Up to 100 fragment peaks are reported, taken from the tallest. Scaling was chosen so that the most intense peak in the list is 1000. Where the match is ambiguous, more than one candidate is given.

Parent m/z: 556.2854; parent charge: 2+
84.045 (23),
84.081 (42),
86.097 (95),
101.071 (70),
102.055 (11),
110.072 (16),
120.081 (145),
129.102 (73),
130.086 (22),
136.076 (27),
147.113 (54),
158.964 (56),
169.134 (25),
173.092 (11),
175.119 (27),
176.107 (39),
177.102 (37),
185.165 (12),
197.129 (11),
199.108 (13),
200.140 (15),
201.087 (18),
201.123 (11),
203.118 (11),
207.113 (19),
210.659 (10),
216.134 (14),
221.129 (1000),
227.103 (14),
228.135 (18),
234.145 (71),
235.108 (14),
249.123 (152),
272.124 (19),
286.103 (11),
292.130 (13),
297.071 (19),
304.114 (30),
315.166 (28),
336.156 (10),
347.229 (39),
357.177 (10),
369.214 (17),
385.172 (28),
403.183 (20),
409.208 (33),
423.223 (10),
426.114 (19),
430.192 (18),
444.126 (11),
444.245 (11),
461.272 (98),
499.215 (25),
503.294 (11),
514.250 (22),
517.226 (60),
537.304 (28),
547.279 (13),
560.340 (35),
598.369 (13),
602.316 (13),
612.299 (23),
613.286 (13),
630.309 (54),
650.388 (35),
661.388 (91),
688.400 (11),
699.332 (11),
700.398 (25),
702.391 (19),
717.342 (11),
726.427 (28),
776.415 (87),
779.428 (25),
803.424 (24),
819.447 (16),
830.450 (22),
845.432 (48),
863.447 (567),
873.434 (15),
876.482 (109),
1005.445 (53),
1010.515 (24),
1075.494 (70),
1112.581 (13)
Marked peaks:
147.113,y1 +K
234.145,y2 +S
347.229,y3 +I
461.272,y4 +N
560.340,y5 +V
661.388,y6 +T
776.415,y7 +D
863.447,y8 +S
1010.515,y9 +F
249.123,b2 +TF
336.156,b3 +S
129.102,y1-H2O
130.086,y1-NH3
216.134,y2-H2O
444.245,y4-NH3
845.432,y8-H2O
423.223,y8-H2O++
221.129,a2
547.279,parent-H2O++
200.140,internal NI-CO
201.123,internal TV
207.113,internal FS-CO
228.135,internal NI
235.108,internal FS
286.103,internal SDT-H2O
304.114,internal SDT
315.166,internal TVN
403.183,internal SDTV
430.192,internal DTVN
84.081,immonium K-NH3
86.097,immonium L/I
120.081,immonium F
Possible identities:
* TFSDTVNISK [99%]
Elemental formula: C48H78N12O18; Mass error: +0.5 ppm; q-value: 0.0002; Source protein: Putative adhesin (NCAV_1344, A0A2K5AS86); Protein's organism: Candidatus Nitrosocaldus

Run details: Derived from Candidatus Nitrosocaldus cavascurensis. Conditions of this sample: material: cell membrane fraction; medium: freshwater medium with 1 mM ammonium chloride and 1 mM pyruvate; setting: bioreactor batch culture at 68 °C, pH 7.0; extract: n-dodecyl-beta-D-maltoside solubilized membrane proteins, blue-native PAGE gel bands. Proteolytic enzyme: trypsin. The instrument used was Q Exactive HF. Fragments with a clear isotope pattern were recalculated as singly charged ions.